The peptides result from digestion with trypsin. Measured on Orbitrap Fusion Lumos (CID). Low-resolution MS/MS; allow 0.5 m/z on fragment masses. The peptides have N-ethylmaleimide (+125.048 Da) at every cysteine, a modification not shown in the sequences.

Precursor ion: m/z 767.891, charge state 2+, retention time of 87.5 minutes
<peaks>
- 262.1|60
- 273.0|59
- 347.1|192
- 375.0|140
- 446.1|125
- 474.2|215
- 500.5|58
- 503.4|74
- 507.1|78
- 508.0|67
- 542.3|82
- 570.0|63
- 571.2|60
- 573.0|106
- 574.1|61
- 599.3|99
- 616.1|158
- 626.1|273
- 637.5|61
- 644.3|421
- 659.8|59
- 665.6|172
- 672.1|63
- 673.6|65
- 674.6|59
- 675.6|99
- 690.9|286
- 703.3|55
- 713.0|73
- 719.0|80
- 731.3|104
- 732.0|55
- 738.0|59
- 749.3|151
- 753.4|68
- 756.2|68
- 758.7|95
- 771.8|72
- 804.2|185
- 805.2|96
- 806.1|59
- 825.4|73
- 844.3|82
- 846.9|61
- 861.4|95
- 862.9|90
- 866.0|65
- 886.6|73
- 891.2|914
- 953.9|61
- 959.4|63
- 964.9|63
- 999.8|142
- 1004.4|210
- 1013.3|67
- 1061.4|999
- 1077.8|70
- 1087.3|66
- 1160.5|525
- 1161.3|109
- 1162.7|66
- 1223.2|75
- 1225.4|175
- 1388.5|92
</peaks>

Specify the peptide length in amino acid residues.
Its length is 15 residues.

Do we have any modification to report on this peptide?
No, nothing to report.

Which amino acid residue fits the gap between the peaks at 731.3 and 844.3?
The residue mass of leucine or isoleucine (L/I) is 113.1, which matches the gap of 113.0.

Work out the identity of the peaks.
804.2 (y_7) | 891.2 (y_8) | 1004.4 (y_9) | 1061.4 (y_10) | 1160.5 (y_11) | 665.6 (y_13++) | 375.0 (b_4) | 474.2 (b_5) | 644.3 (b_7) | 731.3 (b_8) | 844.3 (b_9) | 959.4 (b_10) | 1388.5 (b_14) | 347.1 (a_4) | 703.3 (a_8) | 446.1 (a_5 or y_8++) | 758.7 (p-H2O++) | 805.2 (y_7 M+1)

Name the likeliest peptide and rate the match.
GFGIVGISLDENADK
Reliability: 99%